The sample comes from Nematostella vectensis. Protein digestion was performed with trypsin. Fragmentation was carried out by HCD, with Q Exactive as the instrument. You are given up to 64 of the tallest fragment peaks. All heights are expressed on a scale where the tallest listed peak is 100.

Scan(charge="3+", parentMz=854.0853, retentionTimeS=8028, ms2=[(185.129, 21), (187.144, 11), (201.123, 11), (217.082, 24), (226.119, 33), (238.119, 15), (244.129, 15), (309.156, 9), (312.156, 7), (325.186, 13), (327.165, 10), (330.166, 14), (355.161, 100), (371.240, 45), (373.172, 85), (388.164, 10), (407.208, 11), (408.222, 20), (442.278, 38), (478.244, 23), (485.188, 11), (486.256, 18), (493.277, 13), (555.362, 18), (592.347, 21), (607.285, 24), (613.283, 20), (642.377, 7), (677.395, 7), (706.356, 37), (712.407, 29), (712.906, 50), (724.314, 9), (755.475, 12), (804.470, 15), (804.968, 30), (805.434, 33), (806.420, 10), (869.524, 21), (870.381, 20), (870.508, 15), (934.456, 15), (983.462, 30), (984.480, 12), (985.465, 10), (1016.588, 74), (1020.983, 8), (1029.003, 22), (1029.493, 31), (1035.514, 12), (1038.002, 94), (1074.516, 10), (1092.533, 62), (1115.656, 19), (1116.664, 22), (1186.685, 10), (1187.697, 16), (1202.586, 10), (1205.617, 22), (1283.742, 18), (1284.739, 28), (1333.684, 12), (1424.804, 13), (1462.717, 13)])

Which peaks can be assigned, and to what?
internal-SE = 217.082, b2-H2O = 226.119, b2 = 244.129, internal-SEI-H2O = 312.156, internal-SEI = 330.166, b3-H2O = 355.161, b3 = 373.172, y3 = 407.208, y4 = 478.244, internal-PEEE = 485.188, b4 = 486.256, y5 = 607.285, internal-PEEEK = 613.283, y6 = 706.356, y7 = 805.434, y8 = 934.456, y18-H2O++ = 1029.003, y18-NH3++ = 1029.493, y9 = 1035.514, y18++ = 1038.002, y10-H2O = 1074.516, y10 = 1092.533, y21++ = 1202.586, y11 = 1205.617, y12 = 1333.684, y13 = 1462.717

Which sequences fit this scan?
(carb)-ISEIPEEEKEQIGTEVVEAMTR, fairly high

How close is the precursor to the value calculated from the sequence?
Theory gives m/z 854.0864; the error is then -1.3 ppm.